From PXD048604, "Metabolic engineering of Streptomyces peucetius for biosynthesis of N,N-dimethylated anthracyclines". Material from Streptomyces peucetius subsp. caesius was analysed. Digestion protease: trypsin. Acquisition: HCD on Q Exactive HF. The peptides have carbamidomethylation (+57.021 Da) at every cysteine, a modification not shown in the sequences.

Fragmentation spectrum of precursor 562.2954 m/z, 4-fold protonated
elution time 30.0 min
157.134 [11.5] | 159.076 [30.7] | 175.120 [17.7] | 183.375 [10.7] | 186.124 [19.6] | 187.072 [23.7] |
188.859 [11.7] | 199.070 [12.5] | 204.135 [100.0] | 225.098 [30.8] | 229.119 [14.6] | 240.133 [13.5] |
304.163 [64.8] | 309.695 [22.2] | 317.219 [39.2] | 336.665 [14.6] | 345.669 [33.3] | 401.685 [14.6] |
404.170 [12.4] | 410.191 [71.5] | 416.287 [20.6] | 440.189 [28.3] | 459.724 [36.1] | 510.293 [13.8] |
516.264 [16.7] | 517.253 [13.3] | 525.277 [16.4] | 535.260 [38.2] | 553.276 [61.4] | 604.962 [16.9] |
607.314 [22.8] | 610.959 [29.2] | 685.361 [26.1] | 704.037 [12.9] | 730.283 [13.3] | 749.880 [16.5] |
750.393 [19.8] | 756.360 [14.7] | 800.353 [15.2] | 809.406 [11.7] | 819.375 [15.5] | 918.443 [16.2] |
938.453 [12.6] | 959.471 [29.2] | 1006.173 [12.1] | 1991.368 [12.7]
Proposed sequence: HSGASLHEVIKQGQENDVIGK, probability 99%
Mods: none
Share of listed intensity explained: 60%
Bonds covered: 11 of 20
Neutral mass: 2245.152 Da
Ion assignments: y2+ (204.135); b8++ (410.191); b6+ (553.276); y3+ (317.219); b6-H2O+ (535.260); b9++ (459.724); b7++ (345.669); b2+ (225.098); internal AS (159.076); b17+++ (610.959); y9+ (959.471); b5+ (440.189); y4+ (416.287); y2-H2O+ (186.124); b10++ (516.264); a6+ (525.277); b9+ (918.443); b8+ (819.375); b7-H2O++ (336.665); internal EV (229.119)